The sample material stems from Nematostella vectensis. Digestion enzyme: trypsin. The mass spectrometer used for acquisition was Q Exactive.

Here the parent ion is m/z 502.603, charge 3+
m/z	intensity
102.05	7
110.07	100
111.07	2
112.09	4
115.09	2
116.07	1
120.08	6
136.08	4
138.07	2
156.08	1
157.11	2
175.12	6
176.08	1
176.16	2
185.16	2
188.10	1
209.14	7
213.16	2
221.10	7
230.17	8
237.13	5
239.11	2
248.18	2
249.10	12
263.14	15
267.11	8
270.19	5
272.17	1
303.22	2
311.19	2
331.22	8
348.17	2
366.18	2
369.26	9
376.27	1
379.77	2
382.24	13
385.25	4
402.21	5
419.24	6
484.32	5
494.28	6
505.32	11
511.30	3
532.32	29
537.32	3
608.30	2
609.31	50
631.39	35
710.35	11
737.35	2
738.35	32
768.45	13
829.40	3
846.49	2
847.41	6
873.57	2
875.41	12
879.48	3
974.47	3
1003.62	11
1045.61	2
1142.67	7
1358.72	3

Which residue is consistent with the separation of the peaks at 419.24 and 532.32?
Delta = 113.08; match: leucine or isoleucine (L/I) (residue mass 113.08).

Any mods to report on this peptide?
Reportable modification: yes; a TMT 6/10/11-plex tag on the N-terminus.

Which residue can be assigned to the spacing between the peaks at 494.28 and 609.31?
The gap is 115.03, which matches aspartate (D), residue mass 115.03.

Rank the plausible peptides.
[TMT6plex]-TYDEHVIRPF, probability 99%

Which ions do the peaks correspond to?
y2: 263.14
y3: 419.24
y4: 532.32
y5: 631.39
y6: 768.45
b1: 331.22
b2: 494.28
b3: 609.31
b4: 738.35
b5: 875.41
b6: 974.47
y3-NH3: 402.21
y7-H2O: 879.48
a1: 303.22
a4: 710.35
a5: 847.41
int VI-CO: 185.16
int HV-CO: 209.14
int VI: 213.16
int HV: 237.13
int EH-CO: 239.11
int EH-H2O: 249.10
int EH: 267.11
int IR: 270.19
int EHV-H2O: 348.17
int EHV: 366.18
int VIR: 369.26
imm E: 102.05
imm H: 110.07
imm R-NH3: 112.09
imm F: 120.08
imm Y: 136.08
cleaved tag: 230.17
imm H isotope: 111.07

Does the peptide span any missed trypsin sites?
It has none.

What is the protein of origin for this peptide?
Death domain-containing protein (NEMVEDRAFT_v1g239513, A7RN40), residues 848 to 857.

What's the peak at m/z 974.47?
m/z 974.47 is due to b6, that is, the first 6 residues (TYDEHV), charge 1+.